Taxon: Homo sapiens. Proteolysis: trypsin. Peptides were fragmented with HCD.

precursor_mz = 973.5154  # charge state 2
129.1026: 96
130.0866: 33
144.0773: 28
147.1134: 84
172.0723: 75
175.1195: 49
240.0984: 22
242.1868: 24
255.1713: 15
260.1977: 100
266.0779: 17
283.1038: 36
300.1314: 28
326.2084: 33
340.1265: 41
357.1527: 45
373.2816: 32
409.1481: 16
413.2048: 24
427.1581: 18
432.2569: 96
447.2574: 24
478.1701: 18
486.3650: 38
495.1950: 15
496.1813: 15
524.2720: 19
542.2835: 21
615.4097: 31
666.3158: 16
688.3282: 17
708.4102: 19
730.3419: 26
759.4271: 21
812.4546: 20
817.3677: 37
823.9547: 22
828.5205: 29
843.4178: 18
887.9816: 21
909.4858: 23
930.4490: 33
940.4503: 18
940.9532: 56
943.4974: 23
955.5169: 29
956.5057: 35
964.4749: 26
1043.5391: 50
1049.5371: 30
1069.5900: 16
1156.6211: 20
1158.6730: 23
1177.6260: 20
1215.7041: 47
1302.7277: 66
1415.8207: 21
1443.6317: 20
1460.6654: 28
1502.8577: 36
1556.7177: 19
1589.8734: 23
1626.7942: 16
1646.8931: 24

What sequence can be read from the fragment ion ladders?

From precursor m/z 973.5154 and charge 2+, the neutral mass comes to 1945.016 Da.

y series (read from the C-terminus; start 19.018, water plus a proton):
y1 147.1134: +128.0956 = K
y2 260.1977: +113.0843 = L/I
y3 373.2816: +113.0839 = L/I
y4 486.3650: +113.0834 = L/I
y5 615.4097: +129.0447 = E
y7 828.5205: +213.1108 = a mass that would fit G + R, or N + V
y(n) 1158.6730: +330.1525 = residues not identified by this step
y(n) 1215.7041: +57.0311 = G
y(n) 1302.7277: +87.0236 = S
y(n) 1415.8207: +113.0930 = L/I
y(n) 1502.8577: +87.0370 = S
y(n) 1589.8734: +87.0157 = S
y(n) 1646.8931: +57.0197 = G
Step from the last y ion to MH+: 299.13 = residues not identified by this step

Here is the b series, read from the N-terminus and starting from a proton (1.007):
b(n) 172.0723: +171.0650 = a mass that would fit G + N
b(n) 300.1314: +128.0591 = Q
b(n) 357.1527: +57.0213 = G
b(n) 1460.6654: +1103.5127 = residues not identified by this step

Partial sequence: <gap 171.0650>QGSSLSG<gap 330.1525><gap 213.1108>ELLLK. Leu and Ile weigh the same, so both are written L.

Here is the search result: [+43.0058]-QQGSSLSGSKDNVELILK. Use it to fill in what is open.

The gap of 171.0650 is [+43.0058]-Q, calculated 171.064.
The gap of 330.1525 is SKD, calculated 330.154.
The gap of 213.1108 is NV, calculated 213.111.
Total: 1945.012 Da calculated, 1945.016 Da from the precursor.

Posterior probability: 99%
Interpreted peaks: 147.1134 y1, 260.1977 y2, 373.2816 y3, 486.3650 y4, 615.4097 y5, 828.5205 y7, 1158.6730 y10, 1215.7041 y11, 1302.7277 y12, 1415.8207 y13, 708.4102 y13(2+), 1502.8577 y14, 1589.8734 y15, 1646.8931 y16, 823.9547 y16(2+), 887.9816 y17(2+), 172.0723 b1, 300.1314 b2, 357.1527 b3, 666.3158 b13(2+), 1460.6654 b14, 129.1026 y1-H2O, 130.0866 y1-NH3, 242.1868 y2-H2O, 283.1038 b2-NH3, 340.1265 b3-NH3, 427.1581 b4-NH3, 1443.6317 b14-NH3, 1556.7177 b15-NH3, 144.0773 a1